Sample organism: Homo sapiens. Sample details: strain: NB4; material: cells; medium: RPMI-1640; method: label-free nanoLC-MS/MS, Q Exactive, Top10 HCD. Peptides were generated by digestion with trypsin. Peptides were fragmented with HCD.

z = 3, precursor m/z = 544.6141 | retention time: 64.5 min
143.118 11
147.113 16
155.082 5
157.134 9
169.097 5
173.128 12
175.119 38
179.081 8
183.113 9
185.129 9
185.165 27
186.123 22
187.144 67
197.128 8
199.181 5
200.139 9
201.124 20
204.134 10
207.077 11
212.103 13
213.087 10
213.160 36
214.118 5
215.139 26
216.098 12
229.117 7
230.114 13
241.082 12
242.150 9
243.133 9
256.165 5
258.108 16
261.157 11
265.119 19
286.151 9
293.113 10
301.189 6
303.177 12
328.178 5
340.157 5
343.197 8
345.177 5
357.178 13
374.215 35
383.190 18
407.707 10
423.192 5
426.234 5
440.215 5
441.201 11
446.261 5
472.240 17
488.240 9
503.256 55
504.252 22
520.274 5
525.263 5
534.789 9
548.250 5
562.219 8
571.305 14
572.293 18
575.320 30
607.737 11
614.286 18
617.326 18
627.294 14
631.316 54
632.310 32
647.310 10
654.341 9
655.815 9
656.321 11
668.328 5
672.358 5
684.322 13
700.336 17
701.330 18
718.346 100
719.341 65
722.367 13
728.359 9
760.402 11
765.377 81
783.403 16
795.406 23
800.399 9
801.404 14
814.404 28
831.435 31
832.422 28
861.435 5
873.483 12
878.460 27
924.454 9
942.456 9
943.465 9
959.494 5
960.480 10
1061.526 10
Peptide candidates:
#1 TLQEVTQ(+0.98)LSQEAQR 98%
Mods: deamidation on Q7 | Molecular formula: C67H114N20O27 | Intensity explained: 47% | Cleavages seen: 12 of 13 | Protein: Trifunctional enzyme subunit alpha, mitochondrial (HADHA, P40939) | Taxon: Homo sapiens
Peak annotations: 175.12 is y1 +R; 303.18 is y2 +Q; 374.22 is y3 +A; 503.26 is y4 +E; 631.32 is y5 +Q; 718.35 is y6 +S; 831.44 is y7 +L; 960.48 is y8 +Q(+0.98); 1061.53 is y9 +T; 215.14 is b2 +TL; 343.20 is b3 +Q; 472.24 is b4 +E; 571.31 is b5 +V; 672.36 is b6 +T; 801.40 is b7 +Q(+0.98); 286.15 is y2-NH3; 614.29 is y5-NH3; 700.34 is y6-H2O; 701.33 is y6-NH3; 814.40 is y7-NH3; 407.71 is y7-NH3 2+; 942.46 is y8-H2O; 572.29 is y10-NH3 2+; 197.13 is b2-H2O; 654.34 is b6-H2O; 187.14 is a2; 173.13 is internal VT-CO; 183.11 is internal VT-H2O; 201.12 is internal VT; 216.10 is internal SQ; 229.12 is internal EV; 230.11 is internal QE-CO; 242.15 is internal LQ; 243.13 is internal Q(+0.98)L; 258.11 is internal QE; 357.18 is internal QEV; 943.47 is y8-H2O M+1